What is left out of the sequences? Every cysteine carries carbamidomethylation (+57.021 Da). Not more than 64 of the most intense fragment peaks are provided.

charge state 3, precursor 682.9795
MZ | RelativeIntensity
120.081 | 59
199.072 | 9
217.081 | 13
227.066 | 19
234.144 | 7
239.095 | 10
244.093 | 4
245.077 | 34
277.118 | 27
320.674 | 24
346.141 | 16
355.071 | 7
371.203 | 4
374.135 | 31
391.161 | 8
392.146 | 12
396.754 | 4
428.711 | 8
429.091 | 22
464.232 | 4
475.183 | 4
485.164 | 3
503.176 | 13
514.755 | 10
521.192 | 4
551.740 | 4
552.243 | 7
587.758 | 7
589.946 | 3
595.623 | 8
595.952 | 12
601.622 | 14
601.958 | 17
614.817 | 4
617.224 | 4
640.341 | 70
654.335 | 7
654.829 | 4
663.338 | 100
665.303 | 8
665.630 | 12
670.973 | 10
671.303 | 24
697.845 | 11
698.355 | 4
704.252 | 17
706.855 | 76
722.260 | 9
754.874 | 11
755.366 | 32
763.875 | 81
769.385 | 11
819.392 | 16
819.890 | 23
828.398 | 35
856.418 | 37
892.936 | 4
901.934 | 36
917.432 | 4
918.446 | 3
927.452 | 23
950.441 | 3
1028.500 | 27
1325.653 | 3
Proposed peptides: {"EDFENSPSLTASEPTAHSK": "99%"}
PTMs: none
Formula: C86H131N23O35
Theoretical neutral mass: 2045.9178 Da
Precursor mass error: -0.5 ppm
Matched intensity: 84%
Bonds covered: 13 of 18
Protein: Uncharacterized protein C19orf44 (C19orf44, Q9H6X5)
Residues: 470-488
Species: Homo sapiens
Order not fixed by the main ion series: E1-D2, S8-L9, P14-A16, S18-K19
Peak identities: 663.338 [y13²⁺], 763.875 [y15²⁺], 706.855 [y14²⁺], 640.341 [y6], 120.081 [imm F], 856.418 [y8], 901.934 [y17²⁺], 828.398 [y16²⁺], 245.077 [b2], 755.366 [y15-NH3²⁺], 374.135 [b3-H2O], 277.118 [internal FE], 1028.500 [y10], 320.674 [y6²⁺], 819.890 [y16-NH3²⁺], 927.452 [y9], 227.066 [b2-H2O], 601.958 [y17³⁺+i], 704.252 [b6-H2O], 819.392 [y16-H2O²⁺], 601.622 [y17³⁺], 503.176 [b4-H2O], 217.081 [a2], 392.146 [b3], 754.874 [y15-H2O²⁺], 697.845 [y14-H2O²⁺], 769.385 [y7], 514.755 [y10²⁺], 722.260 [b6], 391.161 [internal FEN], 428.711 [y8²⁺], 654.335 [y13-H2O²⁺], 234.144 [y2], 521.192 [b4], 654.829 [y13-NH3²⁺], 614.817 [y12²⁺], 464.232 [y9²⁺], 244.093 [internal EN], 892.936 [y17-H2O²⁺], 617.224 [b5-H2O], 371.203 [y3], 950.441 [y18-H2O²⁺]

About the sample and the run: The sample was prepared from Homo sapiens. Fragmentation was carried out by HCD.